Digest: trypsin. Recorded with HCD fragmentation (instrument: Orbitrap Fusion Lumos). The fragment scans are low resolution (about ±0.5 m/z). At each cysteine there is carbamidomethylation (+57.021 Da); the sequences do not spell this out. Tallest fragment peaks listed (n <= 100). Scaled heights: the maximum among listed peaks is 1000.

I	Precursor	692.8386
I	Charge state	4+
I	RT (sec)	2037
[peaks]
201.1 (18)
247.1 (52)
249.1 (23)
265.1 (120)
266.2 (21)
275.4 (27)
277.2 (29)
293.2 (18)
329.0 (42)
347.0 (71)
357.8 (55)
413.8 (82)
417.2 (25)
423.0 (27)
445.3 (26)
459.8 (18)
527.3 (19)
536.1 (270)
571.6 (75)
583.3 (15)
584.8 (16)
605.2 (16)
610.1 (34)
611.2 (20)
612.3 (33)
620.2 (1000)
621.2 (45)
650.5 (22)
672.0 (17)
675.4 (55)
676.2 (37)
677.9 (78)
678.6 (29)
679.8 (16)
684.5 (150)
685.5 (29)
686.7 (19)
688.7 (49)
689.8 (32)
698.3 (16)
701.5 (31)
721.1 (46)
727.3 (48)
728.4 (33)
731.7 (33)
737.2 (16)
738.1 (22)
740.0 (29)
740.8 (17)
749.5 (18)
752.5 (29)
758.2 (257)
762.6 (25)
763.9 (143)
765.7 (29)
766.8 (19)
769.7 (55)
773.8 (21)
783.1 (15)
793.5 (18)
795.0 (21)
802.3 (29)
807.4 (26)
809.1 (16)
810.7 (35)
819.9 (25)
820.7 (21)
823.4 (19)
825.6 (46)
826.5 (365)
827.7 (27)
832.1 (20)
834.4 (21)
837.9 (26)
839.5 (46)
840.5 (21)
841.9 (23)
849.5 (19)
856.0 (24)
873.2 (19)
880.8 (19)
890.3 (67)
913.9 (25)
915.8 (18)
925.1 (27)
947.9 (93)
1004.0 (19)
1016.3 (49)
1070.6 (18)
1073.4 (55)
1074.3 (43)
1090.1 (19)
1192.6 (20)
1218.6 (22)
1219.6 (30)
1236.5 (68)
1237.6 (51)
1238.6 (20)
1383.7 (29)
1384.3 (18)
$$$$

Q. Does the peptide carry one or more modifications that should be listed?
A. No, there is none to report.

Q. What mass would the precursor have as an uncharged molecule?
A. 2767.325 Da, the result of (m/z minus 1.00728) times 4.

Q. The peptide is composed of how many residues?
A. 23 amino acid residues.

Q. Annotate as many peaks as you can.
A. 536.1 [y9++], 620.2 [y11++], 413.8 [y11+++], 684.5 [y12++], 758.2 [y13++], 839.5 [y14++], 947.9 [y16++], 701.5 [b11++], 1219.6 [b21++], 445.3 [b4-H2O+], 1073.4 [b9-H2O+], 1236.5 [b10-H2O+], 265.1 [a2+], 826.5 [y21+++ or y7-H2O+], 1074.3 [b9-H2O+ isotope], 1237.6 [b10-H2O+ isotope]

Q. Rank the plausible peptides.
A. EYGLQFHDTYFEPAPEVTEALRR, probability 0.99

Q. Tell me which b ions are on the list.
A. b11 and b21.

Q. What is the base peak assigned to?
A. m/z 620.2 is y11++: the last 11 residues (PAPEVTEALRR), charge 2+.

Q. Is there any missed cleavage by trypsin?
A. Uncut after R22; total 1.